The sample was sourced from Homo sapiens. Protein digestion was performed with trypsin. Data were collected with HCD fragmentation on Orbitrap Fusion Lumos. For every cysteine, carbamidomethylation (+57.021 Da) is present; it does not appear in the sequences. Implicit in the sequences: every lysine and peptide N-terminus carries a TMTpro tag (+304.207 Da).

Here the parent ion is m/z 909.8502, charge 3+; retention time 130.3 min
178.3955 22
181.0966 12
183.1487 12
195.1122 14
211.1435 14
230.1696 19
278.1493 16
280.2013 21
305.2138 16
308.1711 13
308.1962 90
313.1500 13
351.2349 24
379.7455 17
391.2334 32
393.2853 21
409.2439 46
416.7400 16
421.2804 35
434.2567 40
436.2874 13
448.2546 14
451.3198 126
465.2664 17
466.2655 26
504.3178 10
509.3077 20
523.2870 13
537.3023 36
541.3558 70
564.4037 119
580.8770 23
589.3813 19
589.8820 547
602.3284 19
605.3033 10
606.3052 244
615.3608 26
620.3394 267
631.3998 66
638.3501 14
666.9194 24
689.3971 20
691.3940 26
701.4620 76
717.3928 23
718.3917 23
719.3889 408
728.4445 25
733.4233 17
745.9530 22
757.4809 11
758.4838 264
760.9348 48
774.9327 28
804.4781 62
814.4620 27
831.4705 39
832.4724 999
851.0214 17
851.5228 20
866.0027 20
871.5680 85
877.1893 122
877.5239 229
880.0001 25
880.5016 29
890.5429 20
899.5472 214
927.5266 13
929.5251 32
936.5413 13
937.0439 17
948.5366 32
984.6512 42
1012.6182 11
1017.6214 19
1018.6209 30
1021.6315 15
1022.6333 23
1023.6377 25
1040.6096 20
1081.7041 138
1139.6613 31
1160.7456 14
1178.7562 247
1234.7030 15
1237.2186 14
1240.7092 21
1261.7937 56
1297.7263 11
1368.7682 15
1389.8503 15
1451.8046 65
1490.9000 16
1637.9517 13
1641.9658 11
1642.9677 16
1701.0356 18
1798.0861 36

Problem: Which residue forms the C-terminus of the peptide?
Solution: Lysine (K).

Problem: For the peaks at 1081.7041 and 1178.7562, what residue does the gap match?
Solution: The spacing comes out at 97.0521. That corresponds to proline (P), residue mass 97.0528.

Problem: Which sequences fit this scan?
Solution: EGDIIPPLTGAT(ph)PPLIGHLK
Certainty: very high, 99%

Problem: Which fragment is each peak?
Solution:
183.1487 internal-IP-CO
195.1122 internal-PP
211.1435 internal-IP
305.2138 whole tag
308.1711 internal-IGH
308.1962 internal-IPP
351.2349 y3++
379.7455 y4++
409.2439 internal-PPLT
421.2804 internal-IIPP
434.2567 b1
436.2874 y5++
451.3198 y1
466.2655 internal-PPLTG
537.3023 internal-PPLTGA
541.3558 y7++
564.4037 y2
589.8820 y8++
606.3052 b3
615.3608 internal-PPLIGH
631.3998 y9-H3PO4++
666.9194 y10-H3PO4++
691.3940 a4
701.4620 y3
719.3889 b4
745.9530 y12-H3PO4++
758.4838 y4
804.4781 a5
814.4620 b5-H2O
832.4724 b5
851.0214 y14-H3PO4++
851.5228 y14-H3PO4++ isotope
871.5680 y5
877.1893 p-H3PO4+++
877.5239 p-H3PO4+++ isotope
899.5472 y15-H3PO4++
929.5251 b6
948.5366 y15++
984.6512 y6
1081.7041 y7
1139.6613 b8
1178.7562 y8
1240.7092 b9
1261.7937 y9-H3PO4
1297.7263 b10
1368.7682 b11
1389.8503 y11-H3PO4
1451.8046 b12-H3PO4
1490.9000 y12-H3PO4
1701.0356 y14-H3PO4
1798.0861 y15-H3PO4

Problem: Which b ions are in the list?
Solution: b1, b3, b4, b5, b6, b8, b9, b10 and b11.

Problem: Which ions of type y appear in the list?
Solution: y1, y2, y3, y4, y5, y6, y7, y8 and y15.